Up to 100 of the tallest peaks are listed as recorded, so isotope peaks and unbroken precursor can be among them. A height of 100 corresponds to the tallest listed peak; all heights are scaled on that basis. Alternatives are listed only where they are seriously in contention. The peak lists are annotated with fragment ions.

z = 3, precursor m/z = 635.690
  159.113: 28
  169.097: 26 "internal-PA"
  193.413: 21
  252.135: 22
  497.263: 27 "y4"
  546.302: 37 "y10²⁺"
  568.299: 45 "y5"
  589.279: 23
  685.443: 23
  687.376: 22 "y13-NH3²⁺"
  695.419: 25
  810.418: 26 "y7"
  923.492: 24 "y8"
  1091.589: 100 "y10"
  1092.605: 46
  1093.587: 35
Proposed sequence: ISSVQSIVPALEIANAHR
Confidence: 0.90
Theoretical neutral mass: 1904.0480 Da | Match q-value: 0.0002 | Measured neutral mass: 1904.048 Da

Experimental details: The sample analysed here came from Mus musculus. Conditions of this sample: strain: 3T3-L1; material: differentiating adipocyte cells; extract: acetyl-lysine peptide immunoaffinity enrichment. Digestion of the proteins employed trypsin. Data were collected on Q Exactive HF.